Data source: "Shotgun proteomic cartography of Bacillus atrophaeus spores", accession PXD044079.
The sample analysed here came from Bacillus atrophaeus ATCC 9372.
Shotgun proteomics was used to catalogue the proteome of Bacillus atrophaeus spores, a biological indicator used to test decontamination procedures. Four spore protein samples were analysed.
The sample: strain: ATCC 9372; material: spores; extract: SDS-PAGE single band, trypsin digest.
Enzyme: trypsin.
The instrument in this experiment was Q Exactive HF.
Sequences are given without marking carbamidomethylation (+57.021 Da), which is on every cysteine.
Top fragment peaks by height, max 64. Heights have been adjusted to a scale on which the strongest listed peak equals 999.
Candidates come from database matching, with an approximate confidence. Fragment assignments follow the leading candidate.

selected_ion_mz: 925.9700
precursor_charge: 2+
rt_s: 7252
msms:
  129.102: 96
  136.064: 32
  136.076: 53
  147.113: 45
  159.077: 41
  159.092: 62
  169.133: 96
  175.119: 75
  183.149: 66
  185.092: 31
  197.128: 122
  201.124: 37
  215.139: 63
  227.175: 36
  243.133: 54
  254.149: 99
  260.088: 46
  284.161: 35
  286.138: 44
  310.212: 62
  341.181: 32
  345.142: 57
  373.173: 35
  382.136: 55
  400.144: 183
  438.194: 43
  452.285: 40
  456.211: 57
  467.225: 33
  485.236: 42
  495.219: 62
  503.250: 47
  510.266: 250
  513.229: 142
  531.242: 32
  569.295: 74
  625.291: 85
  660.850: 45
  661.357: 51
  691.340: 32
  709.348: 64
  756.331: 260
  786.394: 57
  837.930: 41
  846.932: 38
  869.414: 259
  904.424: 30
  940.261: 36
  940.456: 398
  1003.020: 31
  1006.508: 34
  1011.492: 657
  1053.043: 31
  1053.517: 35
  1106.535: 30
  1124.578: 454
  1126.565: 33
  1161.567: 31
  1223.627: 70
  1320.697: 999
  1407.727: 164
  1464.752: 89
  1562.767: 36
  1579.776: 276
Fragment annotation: 175.12 (y1 +R) | 510.27 (y4 +STF) | 625.29 (y5 +D) | 756.33 (y6 +M) | 869.41 (y7 +I) | 940.46 (y8 +A) | 1011.49 (y9 +A) | 1124.58 (y10 +I) | 1320.70 (y12 +PV) | 660.85 (y12++) | 1407.73 (y13 +S) | 1464.75 (y14 +G) | 1579.78 (y15 +N[+0.9840]) | 846.93 (y16++ +I) | 159.08 (b2 +GT) | 531.24 (b6) | 1562.77 (y15-NH3) | 837.93 (y16-H2O++) | 254.15 (b3-H2O) | 513.23 (b6-H2O) | 709.35 (b8-H2O) | 169.13 (int(PV-CO)) | 185.09 (int(SP)) | 197.13 (int(PV)) | 215.14 (int(TI)) | 260.09 (int(N[+0.9840]GS)) | 284.16 (int(SPV)) | 286.14 (int(IN[+0.9840]G)) | 310.21 (int(PVI)) | 341.18 (int(GSPV)) | 373.17 (int(IN[+0.9840]GS)) | 452.29 (int(PVIAA)) | 661.36 (y12++ iso1)
Sequence: GTIN[+0.9840]GSPVIAAIMDSTFR, 99%
Monoisotopic mass: 1849.9244 Da; Matched intensity: 77%; Backbone bonds with an ion: 13 of 17; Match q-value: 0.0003; Taxon: Bacillus atrophaeus; Measured neutral mass: 1849.925 Da; Order taken from the database: G1-T2, P7-V8, S15-F17